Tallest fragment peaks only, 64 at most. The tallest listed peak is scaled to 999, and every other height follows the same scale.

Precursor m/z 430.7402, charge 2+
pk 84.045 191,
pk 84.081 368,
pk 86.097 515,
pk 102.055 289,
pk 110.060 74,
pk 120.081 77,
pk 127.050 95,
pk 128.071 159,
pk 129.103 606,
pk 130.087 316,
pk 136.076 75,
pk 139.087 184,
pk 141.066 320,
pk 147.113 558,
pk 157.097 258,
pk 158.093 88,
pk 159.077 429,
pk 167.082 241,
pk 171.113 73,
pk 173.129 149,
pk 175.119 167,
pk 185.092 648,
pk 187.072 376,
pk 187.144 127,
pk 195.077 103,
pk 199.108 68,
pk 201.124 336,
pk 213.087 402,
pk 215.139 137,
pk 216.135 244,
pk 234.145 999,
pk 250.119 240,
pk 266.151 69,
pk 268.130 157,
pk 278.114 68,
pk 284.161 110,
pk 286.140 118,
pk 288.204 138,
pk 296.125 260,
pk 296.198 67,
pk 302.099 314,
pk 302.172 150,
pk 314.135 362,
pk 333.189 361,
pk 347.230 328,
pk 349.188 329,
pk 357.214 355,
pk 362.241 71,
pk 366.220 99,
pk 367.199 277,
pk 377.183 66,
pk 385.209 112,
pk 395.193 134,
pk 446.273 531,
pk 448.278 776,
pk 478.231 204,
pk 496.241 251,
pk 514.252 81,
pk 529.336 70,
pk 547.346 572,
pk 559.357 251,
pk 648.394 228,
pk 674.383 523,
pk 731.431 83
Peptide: TN(+0.98)PVTSLK (confidence 95%)
Modifications: deamidation on N2; Calculated mass: 859.4651 Da; Bonds covered: 4 of 7; Observed mass: 859.466 Da; Order not fixed by the main ion series: T1-P3, S6-L7
Peak annotations:
mz,ion
84.081,imm K-NH3
86.097,imm L/I
129.103,y1-H2O
130.087,y1-NH3
147.113,y1
284.161,internal TSL-H2O
286.140,a3
296.125,b3-H2O
302.172,internal TSL
314.135,b3
347.230,y3
385.209,internal PVTS
395.193,b4-H2O
448.278,y4
496.241,b5-H2O
514.252,b5
529.336,y5-H2O
547.346,y5

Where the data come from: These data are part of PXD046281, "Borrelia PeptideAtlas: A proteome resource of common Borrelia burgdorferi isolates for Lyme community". Organism(s): Borreliella burgdorferi. Sample details: run type: fraction series; strain: B31-5A4; extract: total proteome, high pH reversed-phase fractionation; fraction: fraction 6.